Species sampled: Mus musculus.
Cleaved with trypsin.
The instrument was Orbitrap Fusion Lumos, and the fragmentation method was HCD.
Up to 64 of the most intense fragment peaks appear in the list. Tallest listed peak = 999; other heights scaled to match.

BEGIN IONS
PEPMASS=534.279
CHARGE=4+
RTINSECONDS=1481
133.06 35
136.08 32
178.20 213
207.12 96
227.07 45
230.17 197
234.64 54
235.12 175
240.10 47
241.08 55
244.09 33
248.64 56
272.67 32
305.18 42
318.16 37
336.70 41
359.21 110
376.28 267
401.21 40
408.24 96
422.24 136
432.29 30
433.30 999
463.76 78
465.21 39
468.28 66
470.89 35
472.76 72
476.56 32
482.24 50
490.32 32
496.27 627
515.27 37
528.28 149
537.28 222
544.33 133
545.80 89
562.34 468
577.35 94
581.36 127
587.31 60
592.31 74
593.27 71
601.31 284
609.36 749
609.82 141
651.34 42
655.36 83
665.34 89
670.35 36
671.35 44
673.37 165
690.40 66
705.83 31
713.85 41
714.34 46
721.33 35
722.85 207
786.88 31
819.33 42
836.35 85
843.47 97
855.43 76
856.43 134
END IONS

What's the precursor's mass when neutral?
First m/z − 1.00728, then × 4: 2133.087 Da.

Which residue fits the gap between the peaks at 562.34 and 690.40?
Gap 128.06: glutamine (Q), residue mass 128.06.

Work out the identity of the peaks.
| m/z | ion |
|---|---|
| 376.28 | y(1) +K[TMT6plex] |
| 433.30 | y(2) +G |
| 562.34 | y(3) +E |
| 690.40 | y(4) +Q |
| 359.21 | b(1) +[TMT6plex]-E |
| 496.27 | b(2) +H |
| 248.64 | b(2)++ |
| 609.36 | b(3) +I |
| 305.18 | b(3)++ |
| 843.47 | b(5) +PH |
| 422.24 | b(5)++ |
| 472.76 | b(6)++ +T |
| 537.28 | b(7)++ +E |
| 601.31 | b(8)++ +Q |
| 401.21 | b(8)+++ |
| 665.34 | b(9)++ +Q |
| 722.85 | b(10)++ +D |
| 482.24 | b(10)+++ |
| 786.88 | b(11)++ +Q |
| 544.33 | y(3)-H2O |
| 272.67 | y(3)-H2O++ |
| 673.37 | y(4)-NH3 |
| 336.70 | y(4)-H2O++ |
| 463.76 | b(6)-H2O++ |
| 528.28 | b(7)-H2O++ |
| 592.31 | b(8)-H2O++ |
| 713.85 | b(10)-H2O++ |
| 714.34 | b(10)-NH3++ |
| 468.28 | a(2) |
| 581.36 | a(3) |
| 207.12 | internal PH-CO |
| 235.12 | internal PH |
| 244.09 | internal QD |
| 465.21 | internal PHTE |
| 593.27 | internal PHTEQ |
| 721.33 | internal PHTEQQ |
| 230.17 | tag ion |

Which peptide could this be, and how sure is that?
{"[TMT6plex]-EHIPHTEQQDQEGK[TMT6plex]": "confident"}

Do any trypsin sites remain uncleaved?
No site was missed.